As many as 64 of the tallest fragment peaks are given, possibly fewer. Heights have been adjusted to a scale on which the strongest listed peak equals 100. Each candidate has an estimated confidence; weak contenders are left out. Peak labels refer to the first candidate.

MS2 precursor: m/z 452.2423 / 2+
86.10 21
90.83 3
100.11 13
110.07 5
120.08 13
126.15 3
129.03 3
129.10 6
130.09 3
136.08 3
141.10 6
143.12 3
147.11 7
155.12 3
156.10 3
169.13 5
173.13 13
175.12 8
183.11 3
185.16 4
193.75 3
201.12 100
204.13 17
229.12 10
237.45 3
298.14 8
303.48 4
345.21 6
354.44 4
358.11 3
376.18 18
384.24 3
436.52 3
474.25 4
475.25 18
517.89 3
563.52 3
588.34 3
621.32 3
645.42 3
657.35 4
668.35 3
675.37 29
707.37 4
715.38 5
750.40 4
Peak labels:
* 147.11 = y1 +K
* 204.13 = y2 +G
* 376.18 = y4 +GD
* 475.25 = y5 +V
* 588.34 = y6 +I
* 675.37 = y7 +S
* 229.12 = b2 +DI
* 129.10 = y1-H2O
* 130.09 = y1-NH3
* 657.35 = y7-H2O
* 298.14 = b3-H2O
* 201.12 = a2
* 86.10 = imm. L/I
ID: DISIVGDGK
How sure: confident
Next best: -
Modified residues: none | Elemental formula: C38H66N10O15 | Calculated monoisotopic mass: 902.4709 Da | Error: -1.0 ppm | Explained intensity: 62% | Bond coverage: 6 of 8 | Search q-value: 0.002 | Protein match: 50S ribosomal protein L7/L12 (CTM46_05950, A0A2D3LM81) | Residues: 104-112 | Organism: Prevotella intermedia | Precursor neutral mass: 902.470 Da

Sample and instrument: The sample comes from Prevotella intermedia ATCC 25611 = DSM 20706. Conditions of this sample: strain: ATCC 25611; medium: brain-heart infusion and tryptic soy broth with hemin, vitamin K and cysteine; time: 24 h growth. Peptides were produced with trypsin as the protease. Mass spectrometer: Orbitrap Fusion Lumos.